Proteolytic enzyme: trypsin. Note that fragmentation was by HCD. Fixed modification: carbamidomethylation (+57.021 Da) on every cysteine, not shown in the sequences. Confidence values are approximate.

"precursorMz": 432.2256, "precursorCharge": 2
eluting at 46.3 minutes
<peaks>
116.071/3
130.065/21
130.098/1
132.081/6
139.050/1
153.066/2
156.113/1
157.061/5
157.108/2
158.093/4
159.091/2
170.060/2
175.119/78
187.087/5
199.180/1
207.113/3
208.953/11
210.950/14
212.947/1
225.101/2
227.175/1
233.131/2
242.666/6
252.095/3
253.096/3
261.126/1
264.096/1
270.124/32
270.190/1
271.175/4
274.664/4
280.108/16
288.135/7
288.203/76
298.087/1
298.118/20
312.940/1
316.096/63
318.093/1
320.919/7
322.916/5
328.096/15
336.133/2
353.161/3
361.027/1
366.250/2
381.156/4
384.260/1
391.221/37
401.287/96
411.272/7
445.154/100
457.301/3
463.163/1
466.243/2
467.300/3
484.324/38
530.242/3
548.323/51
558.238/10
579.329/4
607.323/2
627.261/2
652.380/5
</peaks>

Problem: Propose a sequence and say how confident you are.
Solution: EWM[+15.9949]LIR
Match confidence: good

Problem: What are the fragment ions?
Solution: [(175.119, "y1"), (288.203, "y2"), (401.287, "y3"), (548.323, "y4"), (274.664, "y4(2+)"), (463.163, "b3"), (157.108, "y1-H2O"), (158.093, "y1-NH3"), (270.190, "y2-H2O"), (271.175, "y2-NH3"), (384.260, "y3-NH3"), (484.324, "y4-CH4SO"), (242.666, "y4-CH4SO(2+)"), (298.118, "b2-H2O"), (445.154, "b3-H2O"), (558.238, "b4-H2O"), (288.135, "a2"), (199.180, "internal-LI-CO"), (227.175, "internal-LI"), (233.131, "internal-M[+15.9949]L-CO"), (261.126, "internal-M[+15.9949]L"), (159.091, "imm W")]

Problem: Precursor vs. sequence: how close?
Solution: The mass error is -0.5 ppm, as the calculated m/z is 432.2258.

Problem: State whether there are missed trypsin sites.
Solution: Zero.

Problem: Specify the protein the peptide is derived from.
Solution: Aryl hydrocarbon receptor nuclear translocator 2 (ARNT2, Q9HBZ2), residues 409 to 414.

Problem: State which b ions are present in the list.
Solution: b3.